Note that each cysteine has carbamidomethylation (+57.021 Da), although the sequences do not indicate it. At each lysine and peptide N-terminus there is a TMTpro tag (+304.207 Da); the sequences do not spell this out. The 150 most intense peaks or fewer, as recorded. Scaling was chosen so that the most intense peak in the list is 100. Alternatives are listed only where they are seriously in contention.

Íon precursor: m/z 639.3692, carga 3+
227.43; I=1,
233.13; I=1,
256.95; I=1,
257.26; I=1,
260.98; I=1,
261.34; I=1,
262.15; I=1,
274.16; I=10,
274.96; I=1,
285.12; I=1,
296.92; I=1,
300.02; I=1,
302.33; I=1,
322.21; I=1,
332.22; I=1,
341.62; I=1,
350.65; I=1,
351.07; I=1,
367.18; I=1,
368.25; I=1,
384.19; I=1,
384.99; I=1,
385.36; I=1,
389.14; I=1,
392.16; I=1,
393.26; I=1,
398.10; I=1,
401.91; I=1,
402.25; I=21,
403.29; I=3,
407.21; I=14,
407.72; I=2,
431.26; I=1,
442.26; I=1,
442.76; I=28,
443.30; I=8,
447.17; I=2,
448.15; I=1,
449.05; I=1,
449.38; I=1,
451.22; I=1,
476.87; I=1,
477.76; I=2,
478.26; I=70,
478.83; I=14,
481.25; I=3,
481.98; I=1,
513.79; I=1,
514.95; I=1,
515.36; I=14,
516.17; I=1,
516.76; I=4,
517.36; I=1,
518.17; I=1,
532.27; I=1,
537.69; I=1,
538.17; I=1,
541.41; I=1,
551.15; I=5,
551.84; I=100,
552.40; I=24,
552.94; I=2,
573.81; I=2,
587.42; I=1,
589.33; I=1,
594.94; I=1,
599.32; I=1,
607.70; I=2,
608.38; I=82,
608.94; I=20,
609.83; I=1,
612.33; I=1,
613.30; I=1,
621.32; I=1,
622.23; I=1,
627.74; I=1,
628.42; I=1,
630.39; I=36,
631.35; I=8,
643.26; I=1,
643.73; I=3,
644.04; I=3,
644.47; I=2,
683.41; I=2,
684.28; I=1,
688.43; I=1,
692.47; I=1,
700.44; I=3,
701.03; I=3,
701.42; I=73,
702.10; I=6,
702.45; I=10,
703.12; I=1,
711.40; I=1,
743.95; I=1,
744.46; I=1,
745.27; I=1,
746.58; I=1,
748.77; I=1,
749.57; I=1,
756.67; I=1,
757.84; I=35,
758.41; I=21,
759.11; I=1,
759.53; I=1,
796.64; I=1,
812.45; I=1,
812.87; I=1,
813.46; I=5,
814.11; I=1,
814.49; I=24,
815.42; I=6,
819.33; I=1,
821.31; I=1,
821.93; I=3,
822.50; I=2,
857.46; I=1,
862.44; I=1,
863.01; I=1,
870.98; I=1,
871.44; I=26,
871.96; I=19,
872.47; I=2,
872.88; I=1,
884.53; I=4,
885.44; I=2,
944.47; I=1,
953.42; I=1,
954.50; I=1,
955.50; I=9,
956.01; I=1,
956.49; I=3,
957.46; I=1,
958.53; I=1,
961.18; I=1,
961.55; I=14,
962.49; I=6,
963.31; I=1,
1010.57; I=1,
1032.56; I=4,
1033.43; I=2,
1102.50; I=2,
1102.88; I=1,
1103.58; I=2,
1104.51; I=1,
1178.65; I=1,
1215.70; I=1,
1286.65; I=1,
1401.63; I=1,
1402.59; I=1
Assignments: 274.16 y2, 402.25 y3, 403.29 y3 M+1, 407.21 b6(2+), 407.72 y7(2+), 442.76 b7(2+), 478.26 b8(2+), 481.25 y8(2+), 515.36 y4, 516.17 y4 M+1, 516.76 y9(2+), 551.84 b9(2+), 552.40 y10(2+), 608.38 b10(2+), 608.94 y11(2+), 630.39 y5, 631.35 y5 M+1, 644.04 b11(2+), 700.44 b5, 701.42 y6, 757.84 b13(2+), 813.46 b6, 814.49 y7, 815.42 y7 M+1, 821.93 b14(2+), 871.44 b15(2+), 884.53 b7, 885.44 b7 M+1, 955.50 b8, 961.55 y8, 962.49 y8 M+1, 1032.56 y9, 1033.43 y9 M+1, 1103.58 y10, 1104.51 y10 M+1
Putative IDs:
1. SGPPGLAAFLADIQVR (99%)
Monoisotopic mass: 1915.0852 Da
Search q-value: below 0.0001
Taxon: Streptomyces formicae
Order not fixed by the main ion series: S1-G5

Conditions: The sample was prepared from Streptomyces formicae. The sample: material: whole-cell biomass; medium: SFM agar; time: 5 days growth. Enzymatic digestion was performed using trypsin. Instrument: Orbitrap Eclipse (fragmentation by CID). MS2 resolution: low (0.5 m/z tolerance).